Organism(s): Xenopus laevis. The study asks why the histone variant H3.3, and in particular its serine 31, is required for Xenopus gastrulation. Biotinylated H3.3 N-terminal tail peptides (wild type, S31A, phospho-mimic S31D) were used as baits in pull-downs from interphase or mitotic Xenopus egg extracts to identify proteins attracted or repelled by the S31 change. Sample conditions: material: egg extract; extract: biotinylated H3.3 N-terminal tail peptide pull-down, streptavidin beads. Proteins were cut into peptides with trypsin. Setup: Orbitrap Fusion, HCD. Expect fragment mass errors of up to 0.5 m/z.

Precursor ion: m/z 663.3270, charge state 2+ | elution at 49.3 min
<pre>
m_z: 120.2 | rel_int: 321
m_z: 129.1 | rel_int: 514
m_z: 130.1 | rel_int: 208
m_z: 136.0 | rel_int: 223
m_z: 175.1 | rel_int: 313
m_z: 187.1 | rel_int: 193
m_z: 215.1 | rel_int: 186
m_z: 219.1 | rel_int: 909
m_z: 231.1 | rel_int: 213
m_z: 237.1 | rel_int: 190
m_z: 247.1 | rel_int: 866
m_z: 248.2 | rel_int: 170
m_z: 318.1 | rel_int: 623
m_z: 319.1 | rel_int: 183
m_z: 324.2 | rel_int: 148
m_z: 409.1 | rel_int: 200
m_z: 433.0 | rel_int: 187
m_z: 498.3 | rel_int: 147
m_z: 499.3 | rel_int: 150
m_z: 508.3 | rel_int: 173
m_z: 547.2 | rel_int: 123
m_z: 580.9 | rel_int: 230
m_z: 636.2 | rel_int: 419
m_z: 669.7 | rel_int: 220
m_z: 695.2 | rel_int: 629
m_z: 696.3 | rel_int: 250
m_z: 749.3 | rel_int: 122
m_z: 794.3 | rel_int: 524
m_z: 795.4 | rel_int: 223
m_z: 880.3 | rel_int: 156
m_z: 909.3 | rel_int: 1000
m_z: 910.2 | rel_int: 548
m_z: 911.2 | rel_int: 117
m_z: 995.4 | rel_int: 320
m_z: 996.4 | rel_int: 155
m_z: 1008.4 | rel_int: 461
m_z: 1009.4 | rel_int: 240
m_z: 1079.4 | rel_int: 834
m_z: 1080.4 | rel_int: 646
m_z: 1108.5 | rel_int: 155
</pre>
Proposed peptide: VFAVDVGNDYAR
Match probability: 0.99
Modified residues: none
Formula: C59H88N16O19
Calculated monoisotopic mass: 1324.6412 Da
Precursor mass error: -1.3 ppm
Cleavages seen: 7 of 11
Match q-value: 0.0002
Observed mass: 1324.639 Da
Ion assignments: 175.1 [y1] | 409.1 [y3] | 695.2 [y6] | 794.3 [y7] | 909.3 [y8] | 1008.4 [y9] | 1079.4 [y10] | 247.1 [b2] | 318.1 [b3] | 219.1 [a2] | 136.0 [Y immonium] | 696.3 [y6 13C] | 795.4 [y7 13C] | 910.2 [y8 13C] | 1009.4 [y9 13C]